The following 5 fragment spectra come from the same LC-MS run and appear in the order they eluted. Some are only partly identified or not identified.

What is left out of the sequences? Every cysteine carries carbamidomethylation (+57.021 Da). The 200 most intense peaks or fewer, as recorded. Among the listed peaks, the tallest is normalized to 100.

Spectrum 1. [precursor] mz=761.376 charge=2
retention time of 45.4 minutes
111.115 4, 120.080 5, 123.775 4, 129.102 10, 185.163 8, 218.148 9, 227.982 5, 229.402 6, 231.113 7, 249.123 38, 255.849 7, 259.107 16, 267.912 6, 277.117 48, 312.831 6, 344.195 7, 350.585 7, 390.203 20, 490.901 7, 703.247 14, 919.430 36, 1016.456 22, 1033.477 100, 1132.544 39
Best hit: EFLVNSQDEEIAK (highly likely, 90%)
Formula: C66H104N16O25
Share of listed intensity explained: 80%
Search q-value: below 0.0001
Fragment annotation:
218.148  y2
919.430  y8
1033.477  y9
1132.544  y10
277.117  b2
390.203  b3
129.102  y1-H2O
1016.456  y9-NH3
259.107  b2-H2O
249.123  a2
120.080  imm F

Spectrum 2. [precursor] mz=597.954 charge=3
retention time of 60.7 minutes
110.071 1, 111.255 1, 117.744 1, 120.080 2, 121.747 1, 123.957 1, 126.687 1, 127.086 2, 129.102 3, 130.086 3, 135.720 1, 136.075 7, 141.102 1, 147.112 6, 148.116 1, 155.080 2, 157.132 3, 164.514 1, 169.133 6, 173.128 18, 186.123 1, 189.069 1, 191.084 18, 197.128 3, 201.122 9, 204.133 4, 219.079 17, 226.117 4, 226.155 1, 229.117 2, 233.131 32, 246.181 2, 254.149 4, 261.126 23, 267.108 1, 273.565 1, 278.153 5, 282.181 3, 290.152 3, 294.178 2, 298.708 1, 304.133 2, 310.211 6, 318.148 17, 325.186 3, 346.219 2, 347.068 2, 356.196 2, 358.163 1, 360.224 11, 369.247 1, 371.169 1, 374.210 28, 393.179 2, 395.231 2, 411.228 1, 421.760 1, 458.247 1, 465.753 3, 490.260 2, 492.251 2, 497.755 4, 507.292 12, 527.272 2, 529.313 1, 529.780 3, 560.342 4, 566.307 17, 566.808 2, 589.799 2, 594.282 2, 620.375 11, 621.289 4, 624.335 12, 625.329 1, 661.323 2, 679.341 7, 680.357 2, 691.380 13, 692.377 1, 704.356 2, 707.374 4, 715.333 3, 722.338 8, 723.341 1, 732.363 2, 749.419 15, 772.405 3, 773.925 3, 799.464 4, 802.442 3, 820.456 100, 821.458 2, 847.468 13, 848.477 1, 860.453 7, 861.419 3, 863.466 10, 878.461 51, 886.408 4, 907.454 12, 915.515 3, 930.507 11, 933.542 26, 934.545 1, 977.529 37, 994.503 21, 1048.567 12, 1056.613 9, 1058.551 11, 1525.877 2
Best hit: AIEHLDIDYTEVDMK (highly likely, 90%)
Formula: C78H122N18O28S
Share of listed intensity explained: 12%
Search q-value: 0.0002
Fragment annotation:
147.112  y1
278.153  y2
393.179  y3
492.251  y4
621.289  y5
722.338  y6
226.117  b4^2
679.341  b6
907.454  b8
129.102  y1-H2O
130.086  y1-NH3
261.126  y2-NH3
661.323  b6-H2O
157.132  a2
110.071  imm H
136.075  imm Y
148.116  y1 M+1
723.341  y6 M+1
Apparently also in the isolation window: M[+15.9949]AVEEIFNVK [z=2] - b2 219.079, y2 246.181, b3 318.148, y3 360.224, y4 507.292, y5 620.375, y6 749.419, y7 878.461, y8 977.529, y9 1048.567

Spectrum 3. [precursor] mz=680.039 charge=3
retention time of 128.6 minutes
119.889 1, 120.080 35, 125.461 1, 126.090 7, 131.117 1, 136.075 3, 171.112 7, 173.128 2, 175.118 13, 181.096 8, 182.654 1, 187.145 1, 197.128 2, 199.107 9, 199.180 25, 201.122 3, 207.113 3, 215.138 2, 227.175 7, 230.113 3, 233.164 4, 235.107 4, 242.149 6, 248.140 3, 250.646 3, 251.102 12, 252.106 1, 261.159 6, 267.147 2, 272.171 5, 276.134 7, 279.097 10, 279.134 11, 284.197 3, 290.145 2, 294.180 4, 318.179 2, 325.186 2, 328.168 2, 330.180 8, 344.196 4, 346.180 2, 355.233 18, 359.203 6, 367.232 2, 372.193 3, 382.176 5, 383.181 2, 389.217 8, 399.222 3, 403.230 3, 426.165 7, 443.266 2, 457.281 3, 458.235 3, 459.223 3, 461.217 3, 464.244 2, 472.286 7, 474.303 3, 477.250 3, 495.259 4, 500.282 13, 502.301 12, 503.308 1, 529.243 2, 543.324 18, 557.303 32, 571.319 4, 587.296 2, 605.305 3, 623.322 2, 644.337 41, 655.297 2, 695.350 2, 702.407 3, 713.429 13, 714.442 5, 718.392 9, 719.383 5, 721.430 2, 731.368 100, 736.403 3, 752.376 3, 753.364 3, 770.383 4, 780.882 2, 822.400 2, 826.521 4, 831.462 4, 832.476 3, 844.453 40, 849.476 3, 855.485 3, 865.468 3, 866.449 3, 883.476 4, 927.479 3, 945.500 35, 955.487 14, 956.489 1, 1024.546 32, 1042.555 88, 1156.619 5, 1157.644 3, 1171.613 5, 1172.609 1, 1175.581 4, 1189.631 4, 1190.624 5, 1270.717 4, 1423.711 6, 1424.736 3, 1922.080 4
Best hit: LIQFISFFPTISSGPIDR (almost certain, 99%)
Formula: C97H148N22O26
Share of listed intensity explained: 70%
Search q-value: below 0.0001
Fragment annotation:
175.118  y1
290.145  y2
403.230  y3
500.282  y4
250.646  y4^2
557.303  y5
644.337  y6
731.368  y7
844.453  y8
945.500  y9
1042.555  y10
1189.631  y11
1423.711  y13
227.175  b2
355.233  b3
502.301  b4
702.407  b6
849.476  b7
927.479  y9-H2O
464.244  y9-H2O^2
1024.546  y10-H2O
1171.613  y11-H2O
199.180  a2
474.303  a4
171.112  internal PT-CO
173.128  internal IS-CO
181.096  internal PT-H2O
187.145  internal TI-CO
197.128  internal TI-H2O
199.107  internal PT
201.122  internal IS
207.113  internal SF-CO
215.138  internal TI
233.164  internal FI-CO
235.107  internal SF
242.149  internal IQ
248.140  internal QF-CO
261.159  internal FI
276.134  internal QF
382.176  internal SFF
389.217  internal IQF
399.222  internal PTIS
495.259  internal FISF
120.080  imm F
383.181  internal SFF M+1
503.308  b4 M+1
1172.609  y11-H2O M+1
1190.624  y11 M+1

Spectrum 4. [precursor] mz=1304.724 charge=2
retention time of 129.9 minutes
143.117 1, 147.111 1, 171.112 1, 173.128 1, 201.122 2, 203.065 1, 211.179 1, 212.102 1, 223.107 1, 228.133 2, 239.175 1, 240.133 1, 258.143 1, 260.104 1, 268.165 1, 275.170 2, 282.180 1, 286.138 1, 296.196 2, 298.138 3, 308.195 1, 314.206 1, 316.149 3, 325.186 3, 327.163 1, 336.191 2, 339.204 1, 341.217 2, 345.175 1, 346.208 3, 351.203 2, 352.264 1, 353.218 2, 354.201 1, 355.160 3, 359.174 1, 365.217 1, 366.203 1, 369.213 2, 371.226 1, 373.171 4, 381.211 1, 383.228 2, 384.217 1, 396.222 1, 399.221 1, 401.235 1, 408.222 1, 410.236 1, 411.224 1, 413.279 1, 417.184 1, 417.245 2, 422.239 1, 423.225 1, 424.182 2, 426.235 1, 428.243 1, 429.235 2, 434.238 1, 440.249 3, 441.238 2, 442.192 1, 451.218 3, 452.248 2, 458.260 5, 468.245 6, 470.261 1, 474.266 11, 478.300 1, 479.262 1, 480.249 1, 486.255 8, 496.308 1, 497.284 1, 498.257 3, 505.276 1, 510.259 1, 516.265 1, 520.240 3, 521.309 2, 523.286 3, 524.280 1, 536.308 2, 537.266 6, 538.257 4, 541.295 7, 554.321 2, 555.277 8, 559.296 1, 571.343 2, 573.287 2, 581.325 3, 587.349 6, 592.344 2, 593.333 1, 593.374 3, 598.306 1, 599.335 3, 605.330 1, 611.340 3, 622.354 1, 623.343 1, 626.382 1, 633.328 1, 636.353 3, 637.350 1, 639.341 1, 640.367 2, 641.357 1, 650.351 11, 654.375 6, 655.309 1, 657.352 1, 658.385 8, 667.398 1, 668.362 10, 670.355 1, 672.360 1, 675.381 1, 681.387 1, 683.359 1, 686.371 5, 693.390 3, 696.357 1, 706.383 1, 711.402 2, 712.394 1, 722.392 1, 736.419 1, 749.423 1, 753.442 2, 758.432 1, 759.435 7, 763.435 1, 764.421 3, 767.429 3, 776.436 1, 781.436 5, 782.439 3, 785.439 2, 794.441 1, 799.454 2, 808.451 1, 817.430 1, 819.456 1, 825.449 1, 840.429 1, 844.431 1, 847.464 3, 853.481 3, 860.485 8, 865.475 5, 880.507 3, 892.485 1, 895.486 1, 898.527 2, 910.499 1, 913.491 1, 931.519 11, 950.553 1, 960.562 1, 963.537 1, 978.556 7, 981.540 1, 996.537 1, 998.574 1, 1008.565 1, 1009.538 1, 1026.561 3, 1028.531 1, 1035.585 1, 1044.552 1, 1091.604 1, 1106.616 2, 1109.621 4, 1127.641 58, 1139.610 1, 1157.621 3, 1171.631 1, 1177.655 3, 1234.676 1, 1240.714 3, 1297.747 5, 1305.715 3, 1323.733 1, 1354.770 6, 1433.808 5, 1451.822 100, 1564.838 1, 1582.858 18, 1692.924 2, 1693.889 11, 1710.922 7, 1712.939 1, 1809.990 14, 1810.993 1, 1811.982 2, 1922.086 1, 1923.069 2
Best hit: GIDSLLSIVQMPGGIPVATTAIGAAGAK (more likely than not, 70%); else GLDSLLSIVQMPGGIPVATTAIGAAGAK (less likely, 30%)
Fragment annotation (best match):
147.111  y1
275.170  y3
346.208  y4
417.245  y5
474.266  y6
587.349  y7
658.385  y8
759.435  y9
860.485  y10
931.519  y11
1127.641  y13
1240.714  y14
1297.747  y15
1354.770  y16
1451.822  y17
1582.858  y18
1710.922  y19
1809.990  y20
171.112  b2
286.138  b3
373.171  b4
486.255  b5
599.335  b6
686.371  b7
799.454  b8
898.527  b9
1157.621  b11
201.122  y2-NH3
641.357  y8-NH3
1109.621  y13-H2O
640.367  y15-H2O^2
1433.808  y17-H2O
1564.838  y18-H2O
1693.889  y19-NH3
355.160  b4-H2O
468.245  b5-H2O
581.325  b6-H2O
668.362  b7-H2O
880.507  b9-H2O
1008.565  b10-H2O
1139.610  b11-H2O
143.117  a2
258.143  a3
345.175  a4
458.260  a5
571.343  a6
203.065  internal DS
212.102  internal PGG
228.133  internal VQ
260.104  internal QM
268.165  internal GIP
296.196  internal SLL-H2O
298.138  internal IDS-H2O
314.206  internal SLL
316.149  internal IDS
325.186  internal PGGI
341.217  internal IVQ
359.174  internal VQM
369.213  internal PVAT
422.239  internal PGGIP
429.235  internal IDSL
470.261  internal PVATT
521.309  internal PGGIPV
541.295  internal PVATTA
1810.993  y20 M+1

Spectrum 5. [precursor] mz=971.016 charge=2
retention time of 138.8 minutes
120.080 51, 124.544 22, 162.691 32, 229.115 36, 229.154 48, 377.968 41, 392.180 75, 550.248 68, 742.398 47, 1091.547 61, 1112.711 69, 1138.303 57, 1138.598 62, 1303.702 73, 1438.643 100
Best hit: YDLFVLVVTDIINSDSK (highly likely, 90%)
Formula: C89H141N19O29
Share of listed intensity explained: 39%
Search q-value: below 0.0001
Fragment annotation:
550.248  y5
1091.547  y10
1303.702  y12
392.180  b3
120.080  imm F

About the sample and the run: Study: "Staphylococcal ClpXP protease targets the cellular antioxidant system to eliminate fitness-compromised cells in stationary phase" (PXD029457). Sample source (organism): Staphylococcus aureus. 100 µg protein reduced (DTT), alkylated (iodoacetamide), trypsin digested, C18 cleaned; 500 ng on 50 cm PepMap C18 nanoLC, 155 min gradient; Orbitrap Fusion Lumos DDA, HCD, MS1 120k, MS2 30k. Protein digestion was performed with trypsin. Instrument: Orbitrap Fusion Lumos.